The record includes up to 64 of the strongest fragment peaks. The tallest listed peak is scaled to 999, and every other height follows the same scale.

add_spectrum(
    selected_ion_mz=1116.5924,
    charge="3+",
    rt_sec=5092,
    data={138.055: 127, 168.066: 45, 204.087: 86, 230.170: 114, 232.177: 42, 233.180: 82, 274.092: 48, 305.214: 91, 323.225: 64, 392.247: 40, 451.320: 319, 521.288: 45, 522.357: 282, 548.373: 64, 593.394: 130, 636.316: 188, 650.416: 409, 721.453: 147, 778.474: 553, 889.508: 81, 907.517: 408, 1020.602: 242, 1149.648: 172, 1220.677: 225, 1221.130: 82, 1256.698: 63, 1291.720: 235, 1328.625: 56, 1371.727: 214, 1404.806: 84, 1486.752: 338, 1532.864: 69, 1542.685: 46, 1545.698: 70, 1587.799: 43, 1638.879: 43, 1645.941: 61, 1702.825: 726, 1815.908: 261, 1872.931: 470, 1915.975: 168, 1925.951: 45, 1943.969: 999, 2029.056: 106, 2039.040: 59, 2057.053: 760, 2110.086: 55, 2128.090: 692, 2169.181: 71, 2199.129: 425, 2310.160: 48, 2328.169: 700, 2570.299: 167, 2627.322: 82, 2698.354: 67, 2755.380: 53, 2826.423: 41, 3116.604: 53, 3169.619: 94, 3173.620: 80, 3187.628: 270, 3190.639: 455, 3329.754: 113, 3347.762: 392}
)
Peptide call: [+304.2071]-SEDSTK[+304.2071]DDTDLGALAAEIEGAGAAK[+304.2071] [99%]
Modifications: a TMTpro tag on the N-terminus, a TMTpro tag on K6 and a TMTpro tag on K25; Chemical formula: C123[13C]21H238N30[15N]6O53; Calculated monoisotopic mass: 3346.7562 Da; Error: -0.2 ppm; Order not shown by the fragments: S4-K6
Labelled peaks:
| m/z | ion |
|---|---|
| 451.320 | y1 |
| 522.357 | y2 |
| 593.394 | y3 |
| 650.416 | y4 |
| 721.453 | y5 |
| 778.474 | y6 |
| 907.517 | y7 |
| 1020.602 | y8 |
| 1149.648 | y9 |
| 1220.677 | y10 |
| 1291.720 | y11 |
| 1404.806 | y12 |
| 1532.864 | y14 |
| 1645.941 | y15 |
| 392.247 | b1 |
| 521.288 | b2 |
| 636.316 | b3 |
| 1256.698 | b6 |
| 1371.727 | b7 |
| 1486.752 | b8 |
| 1587.799 | b9 |
| 1702.825 | b10 |
| 1815.908 | b11 |
| 1872.931 | b12 |
| 1943.969 | b13 |
| 2057.053 | b14 |
| 2128.090 | b15 |
| 2199.129 | b16 |
| 2328.169 | b17 |
| 1221.130 | b18++ |
| 2570.299 | b19 |
| 2627.322 | b20 |
| 2698.354 | b21 |
| 2755.380 | b22 |
| 2826.423 | b23 |
| 889.508 | y7-H2O |
| 1925.951 | b13-H2O |
| 2039.040 | b14-H2O |
| 2110.086 | b15-H2O |
| 2310.160 | b17-H2O |
| 1915.975 | a13 |
| 2029.056 | a14 |
| 3347.762 | parent |
| 305.214 | intact tag |

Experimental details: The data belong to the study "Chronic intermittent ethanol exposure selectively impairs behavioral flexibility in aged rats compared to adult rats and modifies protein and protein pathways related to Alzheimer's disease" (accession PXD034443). The sample comes from Rattus norvegicus. Sample conditions: material: hippocampus; time: aged (70 weeks old at start); tmt mix: ethanol gavage and water gavage rats; fraction: 16. Digestion protease: trypsin. The experiment used Q Exactive HF as its mass spectrometer.